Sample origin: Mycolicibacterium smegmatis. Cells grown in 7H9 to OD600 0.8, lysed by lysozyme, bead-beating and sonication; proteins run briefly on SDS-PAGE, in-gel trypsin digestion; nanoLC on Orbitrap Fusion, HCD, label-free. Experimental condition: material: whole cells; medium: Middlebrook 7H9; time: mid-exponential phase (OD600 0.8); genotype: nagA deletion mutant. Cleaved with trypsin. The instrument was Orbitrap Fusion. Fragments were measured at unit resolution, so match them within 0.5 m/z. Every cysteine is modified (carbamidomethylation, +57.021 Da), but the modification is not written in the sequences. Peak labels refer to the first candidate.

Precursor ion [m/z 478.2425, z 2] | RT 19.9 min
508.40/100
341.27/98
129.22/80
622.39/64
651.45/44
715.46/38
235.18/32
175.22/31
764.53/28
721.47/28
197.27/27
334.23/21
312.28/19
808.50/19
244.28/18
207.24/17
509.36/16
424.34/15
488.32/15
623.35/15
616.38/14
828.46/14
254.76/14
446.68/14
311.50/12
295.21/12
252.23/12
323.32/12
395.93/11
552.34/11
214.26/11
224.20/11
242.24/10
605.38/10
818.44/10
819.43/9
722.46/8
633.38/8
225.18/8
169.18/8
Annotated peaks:
y1: 175.22
a2: 207.24
b2: 235.18
y4 2+: 254.76
y2-NH3: 295.21
y2: 312.28
b3: 334.23
y4: 508.40
y4 isotope: 509.36
y5-NH3: 605.38
a6: 616.38
y5: 622.39
y5 isotope: 623.35
y6: 721.47
y6 isotope: 722.46
y7: 808.50
Plausible peptides:
- M[Oxidation]SVNPVHR	99%
PTMs: oxidation on M1
Monoisotopic mass: 954.4705 Da
Precursor error: -0.1 ppm
Share of listed intensity explained: 45%